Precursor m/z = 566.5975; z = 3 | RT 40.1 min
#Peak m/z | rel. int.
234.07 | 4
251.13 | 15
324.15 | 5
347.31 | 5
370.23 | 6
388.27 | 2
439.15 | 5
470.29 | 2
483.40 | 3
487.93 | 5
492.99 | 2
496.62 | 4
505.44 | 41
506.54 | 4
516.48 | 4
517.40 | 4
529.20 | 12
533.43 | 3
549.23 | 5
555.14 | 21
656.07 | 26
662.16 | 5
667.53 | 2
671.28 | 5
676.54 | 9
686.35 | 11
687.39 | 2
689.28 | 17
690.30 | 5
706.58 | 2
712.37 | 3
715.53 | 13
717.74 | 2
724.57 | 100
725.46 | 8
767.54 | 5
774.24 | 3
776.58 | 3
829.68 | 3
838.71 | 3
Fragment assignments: {"347.31": "y3", "549.23": "y5", "686.35": "y6", "505.44": "y8^2+", "656.07": "y11^2+", "724.57": "y12^2+", "529.20": "y13^3+", "251.13": "b2", "388.27": "b3", "689.28": "b6", "676.54": "b11^2+", "715.53": "y12-H2O^2+", "370.23": "b3-H2O", "671.28": "b6-H2O", "687.39": "y6 iso1", "690.30": "b6 iso1"}
Proposed peptide: IHHGEDWHHSDSIK, probability 99%
Elemental formula: C74H104N24O23; Theoretical neutral mass: 1696.7706 Da; Error: +0.0 ppm; Bond coverage: 7 of 13; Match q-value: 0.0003; From protein: Bet v I/Major latex protein domain-containing protein (KIW84_044611, A0A9D5AW54); Protein positions: 43-56; Organism: Pisum sativum; Order taken from the database: G4-D6, W7-H8, S10-D11, S12-K14

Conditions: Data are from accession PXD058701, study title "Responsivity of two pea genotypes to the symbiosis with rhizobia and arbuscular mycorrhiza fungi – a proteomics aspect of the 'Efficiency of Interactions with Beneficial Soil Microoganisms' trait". In terms of species, the sample is from Lathyrus oleraceus. Sample details: strain: k-3358 (low responsive); material: root; treatment: non-inoculated control; time: 4 weeks growth; medium: non-sterile soil. The digest was prepared with trypsin. Acquired on LTQ Orbitrap with CID. Low-resolution MS/MS; allow 0.5 m/z on fragment masses.